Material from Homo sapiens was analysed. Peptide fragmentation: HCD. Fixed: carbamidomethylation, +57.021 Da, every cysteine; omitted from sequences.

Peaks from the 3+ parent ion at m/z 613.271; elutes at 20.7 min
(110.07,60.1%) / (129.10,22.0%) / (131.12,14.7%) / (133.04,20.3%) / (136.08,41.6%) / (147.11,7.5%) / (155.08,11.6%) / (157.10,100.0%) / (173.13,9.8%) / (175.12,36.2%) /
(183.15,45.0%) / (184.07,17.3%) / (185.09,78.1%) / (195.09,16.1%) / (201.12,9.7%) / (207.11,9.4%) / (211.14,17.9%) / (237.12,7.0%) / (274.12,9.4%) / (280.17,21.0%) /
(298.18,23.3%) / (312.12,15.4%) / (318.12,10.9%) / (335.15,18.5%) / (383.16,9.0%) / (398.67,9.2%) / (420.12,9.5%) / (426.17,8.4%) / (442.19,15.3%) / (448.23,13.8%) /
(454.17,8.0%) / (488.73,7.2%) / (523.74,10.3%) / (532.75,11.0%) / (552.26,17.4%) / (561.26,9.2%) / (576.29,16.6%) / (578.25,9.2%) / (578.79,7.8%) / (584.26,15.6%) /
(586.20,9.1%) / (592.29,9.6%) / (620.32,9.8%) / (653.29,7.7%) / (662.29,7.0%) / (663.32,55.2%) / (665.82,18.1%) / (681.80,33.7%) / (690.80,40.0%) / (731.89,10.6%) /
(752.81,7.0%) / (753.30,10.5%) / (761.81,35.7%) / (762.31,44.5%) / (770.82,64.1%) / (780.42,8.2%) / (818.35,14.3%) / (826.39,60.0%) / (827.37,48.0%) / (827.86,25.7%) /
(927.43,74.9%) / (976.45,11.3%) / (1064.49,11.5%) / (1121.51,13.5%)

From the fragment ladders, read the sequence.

The precursor, m/z 613.271 with charge state 3+, has neutral mass 1836.791 Da.

y ions in order from the C-terminus, measured from water plus a proton (19.018):
y1 175.12: +156.10 = R
y2 335.15: +160.03 = C(+57.02)
y3 448.23: +113.08 = L/I
y4 576.29: +128.06 = Q
y5 663.32: +87.03 = S
y6 826.39: +163.07 = Y
y7 927.43: +101.04 = T
y8 1064.49: +137.06 = H
y9 1121.51: +57.02 = G
Last y -> MH+ (whole peptide): 716.29 = unidentified residues

b ladder from the N-terminus, baseline proton = 1.007:
b2 185.09: +184.08 = a gap that could be P + S
b3 298.18: +113.09 = L/I

The complement of y 1121.51 lies 419.12 from b 298.18: unidentified residues

Together the steps give {184.08}L{419.12}GHTYSQLCR, with each open stretch written as its mass. L stands for leucine or isoleucine, which have the same mass.

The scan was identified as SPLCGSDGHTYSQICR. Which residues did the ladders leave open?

184.08: SP, 184.085 by calculation
419.12: C(cam)GSD, 419.111 by calculation
Total: 1836.788 Da calculated, 1836.791 Da from the precursor.

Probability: 0.99
Matched peaks:
110.07: Imm-H
133.04: Imm-C(cam)
136.08: Imm-Y
157.10: a2
175.12: y1
183.15: int(PL-CO)
185.09: b2
195.09: int(GH)
211.14: int(PL)
274.12: int(LC)
280.17: b3-H2O
298.18: b3
318.12: y2-NH3
335.15: y2
420.12: int(CGSD)
448.23: y3
523.74: y8-H2O²⁺
532.75: y8²⁺
552.26: y9-H2O²⁺
561.26: y9²⁺
576.29: y4
584.26: y15³⁺
653.29: y11-H2O²⁺
662.29: y11²⁺
663.32: y5
681.80: y12-H2O²⁺
690.80: y12²⁺
761.81: y13-H2O²⁺
762.31: y13-NH3²⁺
770.82: y13²⁺
818.35: y14-H2O²⁺
826.39: y6
927.43: y7
1064.49: y8
1121.51: y9